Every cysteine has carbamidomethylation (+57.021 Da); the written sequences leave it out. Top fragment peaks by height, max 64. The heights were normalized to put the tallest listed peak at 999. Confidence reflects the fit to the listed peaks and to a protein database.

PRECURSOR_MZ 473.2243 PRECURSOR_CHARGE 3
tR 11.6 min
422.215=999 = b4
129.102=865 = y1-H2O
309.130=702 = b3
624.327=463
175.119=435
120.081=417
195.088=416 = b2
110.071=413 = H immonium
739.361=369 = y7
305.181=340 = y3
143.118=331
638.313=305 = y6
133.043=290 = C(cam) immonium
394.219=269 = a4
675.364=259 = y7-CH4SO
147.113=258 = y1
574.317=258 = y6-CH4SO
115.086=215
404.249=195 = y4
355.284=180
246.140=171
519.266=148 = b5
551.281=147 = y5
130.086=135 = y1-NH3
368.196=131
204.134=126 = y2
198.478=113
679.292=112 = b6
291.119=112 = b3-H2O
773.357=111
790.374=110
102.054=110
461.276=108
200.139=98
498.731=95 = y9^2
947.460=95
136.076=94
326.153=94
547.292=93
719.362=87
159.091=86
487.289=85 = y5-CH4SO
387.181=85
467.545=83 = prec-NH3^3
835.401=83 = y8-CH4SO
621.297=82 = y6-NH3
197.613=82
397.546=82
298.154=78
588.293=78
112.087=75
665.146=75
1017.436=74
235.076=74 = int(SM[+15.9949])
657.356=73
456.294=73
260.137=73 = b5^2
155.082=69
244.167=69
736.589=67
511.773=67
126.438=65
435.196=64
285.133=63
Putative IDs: {"GHNIPCTSM[+15.9949]VTGK": "99%"}
Formula: C57H96N18O20S2; Share of listed intensity explained: 60%; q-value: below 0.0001; Protein: Pyrimidine-specific carbamoyl phosphate synthase-aspartate carbamoyl transferase (SMACR_00930, A0A8S8ZWV7); Species: Sordaria macrospora; Neutral mass: 1416.651 Da; Order not shown by the fragments: G1-H2

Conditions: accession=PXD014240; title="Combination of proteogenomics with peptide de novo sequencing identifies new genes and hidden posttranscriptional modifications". Source species: Sordaria macrospora. Sample conditions: strain: R19027 (wild type); genotype: wild type; genome: PRJNA391581; material: mycelium; time: 7 days; medium: BMM liquid medium; method: trypsin digestion, pH 8. Enzyme: trypsin.